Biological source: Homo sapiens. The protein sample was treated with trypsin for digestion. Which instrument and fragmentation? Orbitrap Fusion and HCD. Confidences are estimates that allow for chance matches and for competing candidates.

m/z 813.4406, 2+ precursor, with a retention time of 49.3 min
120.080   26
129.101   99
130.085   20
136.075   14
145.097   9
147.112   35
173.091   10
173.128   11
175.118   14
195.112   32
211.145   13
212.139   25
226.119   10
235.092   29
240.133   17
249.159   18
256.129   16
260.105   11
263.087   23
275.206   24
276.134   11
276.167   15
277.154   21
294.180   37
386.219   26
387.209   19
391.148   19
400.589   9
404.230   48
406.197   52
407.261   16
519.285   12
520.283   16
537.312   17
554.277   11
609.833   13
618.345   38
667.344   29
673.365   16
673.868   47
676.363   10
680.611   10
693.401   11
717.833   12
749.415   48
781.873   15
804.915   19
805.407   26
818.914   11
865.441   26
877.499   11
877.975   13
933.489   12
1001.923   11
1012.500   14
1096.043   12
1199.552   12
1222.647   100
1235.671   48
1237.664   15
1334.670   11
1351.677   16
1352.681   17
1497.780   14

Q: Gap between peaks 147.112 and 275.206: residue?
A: With a residue mass of 128.095, lysine (K) matches the gap of 128.094.

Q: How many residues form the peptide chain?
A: Peptide length = 14 residues.

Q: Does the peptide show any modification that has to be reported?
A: No.

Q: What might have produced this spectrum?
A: KFQPLFGDFAAEKK, probability 99%

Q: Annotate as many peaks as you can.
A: 1222.647 b11, 129.101 y1-18, 404.230 b3, 147.112 y1, 667.344 b12-18^2+, 865.441 y8, 120.080 imm. F, 386.219 b3-18, 275.206 y2, 130.085 y1-17, 804.915 parent-17^2+, 387.209 b3-17, 1352.681 b12 isotope, 1351.677 b12, 276.167 b2, 1012.500 y9, 1497.780 y13, 933.489 b8, 693.401 y6, 676.363 y6-17

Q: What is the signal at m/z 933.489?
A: At m/z 933.489 the ion is b8, which denotes the first 8 residues (KFQPLFGD), charge 1+.

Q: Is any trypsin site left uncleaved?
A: Missed cleavage count: 2; located after K1 and K13.

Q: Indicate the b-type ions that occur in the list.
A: b2, b3, b8, b11 and b12.

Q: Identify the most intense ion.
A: You are looking at b11 at m/z 1222.647, which corresponds to the first 11 residues (KFQPLFGDFAA), charge 1+.